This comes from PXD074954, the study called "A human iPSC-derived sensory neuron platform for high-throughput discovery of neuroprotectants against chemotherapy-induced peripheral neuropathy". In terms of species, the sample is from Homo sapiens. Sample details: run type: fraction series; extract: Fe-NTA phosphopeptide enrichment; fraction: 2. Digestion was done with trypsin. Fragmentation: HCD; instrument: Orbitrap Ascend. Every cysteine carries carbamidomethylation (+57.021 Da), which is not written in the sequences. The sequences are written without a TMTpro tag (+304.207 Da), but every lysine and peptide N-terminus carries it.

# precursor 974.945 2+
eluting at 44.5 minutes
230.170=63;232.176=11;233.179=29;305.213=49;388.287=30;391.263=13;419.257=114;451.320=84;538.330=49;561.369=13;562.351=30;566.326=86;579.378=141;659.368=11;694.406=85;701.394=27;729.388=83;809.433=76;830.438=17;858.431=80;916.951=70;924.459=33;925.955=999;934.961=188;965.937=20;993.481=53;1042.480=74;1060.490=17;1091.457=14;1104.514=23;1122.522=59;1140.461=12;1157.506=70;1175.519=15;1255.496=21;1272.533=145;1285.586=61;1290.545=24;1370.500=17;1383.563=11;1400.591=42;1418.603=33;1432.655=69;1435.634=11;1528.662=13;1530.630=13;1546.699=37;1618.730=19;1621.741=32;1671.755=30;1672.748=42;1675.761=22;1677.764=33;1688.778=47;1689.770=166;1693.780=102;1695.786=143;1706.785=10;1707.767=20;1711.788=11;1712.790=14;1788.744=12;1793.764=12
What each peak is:
- y1 +K, 451.32
- y2 +Q, 579.38
- y3 +D, 694.41
- y4 +D, 809.43
- y5 +D, 924.46
- y6 +S[Phospho], 1091.46
- y8 +YE, 1383.56
- y9 +F, 1530.63
- b1 +N, 419.26
- b2 +F, 566.33
- b3 +Y, 729.39
- b4 +E, 858.43
- b6 +S[Phospho]D, 1140.46
- b8 +DD, 1370.50
- y2-H2O, 561.37
- y2-NH3, 562.35
- y6-H3PO4, 993.48
- y7-H3PO4, 1122.52
- y8-H3PO4, 1285.59
- y9-H3PO4, 1432.66
- b6-H3PO4, 1042.48
- b7-H3PO4, 1157.51
- b8-H3PO4, 1272.53
- b9-H3PO4, 1400.59
- a1, 391.26
- a2, 538.33
- a3, 701.39
- a4, 830.44
- precursor-H3PO4 2+, 925.96
- precursor-H2O 2+, 965.94
- intact tag, 305.21
Assignment: NFYES[Phospho]DDDQK - 99%
Elemental formula: C69[13C]14H124N15[15N]4O32P
Monoisotopic mass: 1947.8748 Da
Explained intensity: 67%
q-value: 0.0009
Protein's organism: Homo sapiens
Measured neutral mass: 1947.875 Da
Stretches of unproven order: none